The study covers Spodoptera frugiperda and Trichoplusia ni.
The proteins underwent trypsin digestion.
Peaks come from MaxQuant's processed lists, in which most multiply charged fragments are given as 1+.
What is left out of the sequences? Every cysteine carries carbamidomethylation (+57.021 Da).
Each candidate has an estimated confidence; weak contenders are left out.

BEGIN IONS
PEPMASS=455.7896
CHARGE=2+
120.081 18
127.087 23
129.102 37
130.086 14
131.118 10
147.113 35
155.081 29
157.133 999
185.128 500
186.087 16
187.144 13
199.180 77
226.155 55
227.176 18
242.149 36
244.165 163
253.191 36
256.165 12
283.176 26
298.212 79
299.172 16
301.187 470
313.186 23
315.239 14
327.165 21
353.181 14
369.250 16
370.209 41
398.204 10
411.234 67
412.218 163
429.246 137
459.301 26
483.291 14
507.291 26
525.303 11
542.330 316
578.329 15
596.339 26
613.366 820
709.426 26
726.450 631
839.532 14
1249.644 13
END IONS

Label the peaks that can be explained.
y1 +K	147.113
y2 +P	244.165
y3 +G	301.187
y4 +Q	429.246
y5 +L	542.330
y6 +A	613.366
y7 +I	726.450
y8 +L	839.532
b2 +AL	185.128
b3 +I	298.212
b4 +A	369.250
y1-H2O	129.102
y1-NH3	130.086
y2-H2O	226.155
y3-H2O	283.176
y4-H2O	411.234
y4-NH3	412.218
y5-NH3	525.303
y6-NH3	596.339
y7-NH3	709.426
a2	157.133
int. GP-CO	127.087
int. GP	155.081
int. QG	186.087
int. LI-CO	199.180
int. LI	227.176
int. LQ	242.149
int. LQG	299.172
int. ALQ	313.186
int. ALQG	370.209

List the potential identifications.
{"ALIALQGPK": "very high, 99%"}

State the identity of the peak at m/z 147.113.
m/z 147.113 is y1: the last residue (K), charge 1+.

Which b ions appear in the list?
b2, b3 and b4.